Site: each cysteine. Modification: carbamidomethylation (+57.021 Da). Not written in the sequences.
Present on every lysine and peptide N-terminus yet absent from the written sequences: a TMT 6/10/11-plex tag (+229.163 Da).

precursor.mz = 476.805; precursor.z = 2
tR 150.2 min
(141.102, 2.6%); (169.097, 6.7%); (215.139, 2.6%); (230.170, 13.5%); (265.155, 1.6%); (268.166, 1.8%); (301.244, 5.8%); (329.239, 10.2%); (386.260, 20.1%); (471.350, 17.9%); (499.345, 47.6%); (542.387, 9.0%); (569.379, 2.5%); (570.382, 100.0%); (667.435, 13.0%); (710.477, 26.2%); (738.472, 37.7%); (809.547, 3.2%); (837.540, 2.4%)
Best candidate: VGLAPAVP
Estimated confidence: 99%
PTMs: only the fixed ones | Molecular formula: C42[13C]4H78N9[15N]O11 | Backbone bonds with an ion: 7 of 7 | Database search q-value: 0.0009 | Residues the ladder does not order: none
Fragment assignments: b4 (570.382), b3 (499.345), b6 (738.472), a6 (710.477), b2 (386.260), a3 (471.350), whole tag (230.170), b5 (667.435), b1 (329.239), a4 (542.387), int. AP (169.097), a1 (301.244), a7 (809.547), int. AP-CO (141.102), y2 (215.139), b7 (837.540), y3-H2O (268.166)

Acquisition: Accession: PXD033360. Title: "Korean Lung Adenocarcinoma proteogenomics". Origin (species): Homo sapiens. Digestion: trypsin. Spectra were recorded on Q Exactive using HCD fragmentation.